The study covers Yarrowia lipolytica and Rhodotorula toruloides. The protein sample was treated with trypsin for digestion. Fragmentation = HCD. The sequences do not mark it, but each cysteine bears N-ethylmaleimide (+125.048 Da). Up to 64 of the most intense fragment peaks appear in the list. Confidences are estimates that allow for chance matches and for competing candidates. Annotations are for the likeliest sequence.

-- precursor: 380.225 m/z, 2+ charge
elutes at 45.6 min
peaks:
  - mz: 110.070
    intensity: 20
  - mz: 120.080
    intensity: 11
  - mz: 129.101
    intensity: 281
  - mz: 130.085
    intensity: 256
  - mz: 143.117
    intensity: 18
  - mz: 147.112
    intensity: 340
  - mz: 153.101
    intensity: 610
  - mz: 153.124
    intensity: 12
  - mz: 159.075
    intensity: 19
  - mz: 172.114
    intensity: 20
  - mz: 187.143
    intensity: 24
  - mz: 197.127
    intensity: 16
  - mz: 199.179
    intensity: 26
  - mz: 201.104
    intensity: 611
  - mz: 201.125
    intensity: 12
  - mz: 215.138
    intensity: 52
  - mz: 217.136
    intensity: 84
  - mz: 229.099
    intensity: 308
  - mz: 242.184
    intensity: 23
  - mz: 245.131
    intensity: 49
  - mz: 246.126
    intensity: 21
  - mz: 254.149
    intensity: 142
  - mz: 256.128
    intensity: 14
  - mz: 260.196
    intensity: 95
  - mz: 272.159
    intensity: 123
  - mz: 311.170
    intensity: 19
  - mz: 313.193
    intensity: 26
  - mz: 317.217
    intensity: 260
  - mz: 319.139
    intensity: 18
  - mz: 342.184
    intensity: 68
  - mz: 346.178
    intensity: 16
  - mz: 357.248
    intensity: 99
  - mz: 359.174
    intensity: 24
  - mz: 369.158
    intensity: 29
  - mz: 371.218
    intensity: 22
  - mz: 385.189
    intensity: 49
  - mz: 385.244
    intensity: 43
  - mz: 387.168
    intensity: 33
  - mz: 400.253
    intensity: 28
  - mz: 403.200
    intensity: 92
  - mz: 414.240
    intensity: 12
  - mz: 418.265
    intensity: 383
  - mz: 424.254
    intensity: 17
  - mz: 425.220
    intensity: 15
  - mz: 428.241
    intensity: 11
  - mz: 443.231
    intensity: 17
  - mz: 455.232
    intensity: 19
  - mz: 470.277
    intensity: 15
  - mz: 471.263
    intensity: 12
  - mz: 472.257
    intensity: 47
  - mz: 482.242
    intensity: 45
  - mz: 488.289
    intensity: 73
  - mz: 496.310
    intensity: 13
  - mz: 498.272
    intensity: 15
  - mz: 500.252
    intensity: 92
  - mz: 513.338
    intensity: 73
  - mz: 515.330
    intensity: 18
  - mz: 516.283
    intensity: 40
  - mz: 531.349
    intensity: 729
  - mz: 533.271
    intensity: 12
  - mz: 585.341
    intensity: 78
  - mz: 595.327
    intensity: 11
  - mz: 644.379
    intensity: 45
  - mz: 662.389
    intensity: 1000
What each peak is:
129.101: y1-H2O
130.085: y1-NH3
147.112: y1
159.075: int(TG)
187.143: int(LT-CO)
197.127: int(LT-H2O)
201.104: a2
201.125: y4-NH3++
215.138: int(LT)
217.136: int(ML-CO)
229.099: b2
242.184: y2-H2O
245.131: int(ML)
254.149: int(LTG-H2O)
260.196: y2
272.159: int(LTG)
317.217: y3
342.184: b3
346.178: int(MLT)
371.218: prec-H2O++
385.244: int(LTGL)
400.253: y4-H2O
403.200: int(MLTG)
418.265: y4
425.220: b4-H2O
443.231: b4
472.257: a5
482.242: b5-H2O
500.252: b5
513.338: y5-H2O
531.349: y5
595.327: b6-H2O
644.379: y6-H2O
662.389: y6
Proposed peptides:
  PMLTGLK - 99%
Formula: C34H62N8O9S
Share of listed intensity explained: 80%
Measured neutral mass: 758.435 Da